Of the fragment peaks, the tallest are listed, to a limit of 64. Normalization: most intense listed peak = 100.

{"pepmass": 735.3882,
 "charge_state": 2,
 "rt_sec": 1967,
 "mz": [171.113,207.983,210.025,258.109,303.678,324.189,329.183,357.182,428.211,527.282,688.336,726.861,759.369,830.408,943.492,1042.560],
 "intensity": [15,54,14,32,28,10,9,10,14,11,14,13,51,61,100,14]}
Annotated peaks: 171.113 -> b2+, 258.109 -> internal-EQ, 428.211 -> b4+, 527.282 -> b5+, 688.336 -> y6+, 759.369 -> y7+, 830.408 -> y8+, 943.492 -> y9+, 1042.560 -> y10+
Possible peptides:
#1 AVEQVLAAQEANAR (prob. 90%)
PTMs: none
Molecular formula: C61H104N20O22
Precursor mass error: -1.1 ppm
Backbone bonds with an ion: 6 of 13
Observed mass: 1468.762 Da
Order taken from the database: A1-V2, E3-Q4, Q9-R14

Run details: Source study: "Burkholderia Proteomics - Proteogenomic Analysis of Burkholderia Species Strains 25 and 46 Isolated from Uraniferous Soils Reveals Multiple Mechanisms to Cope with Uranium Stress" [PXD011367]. The sample was prepared from Burkholderia sp. H5.7(2011). Sample details: strain: SRS-46; genome: SAMN08567954; material: cells; treatment: uranyl nitrate; dose: 1000 µM uranium; time: 1 day; medium: 4 M medium with 0.04% yeast extract. Digested with trypsin. The data come from Q Exactive.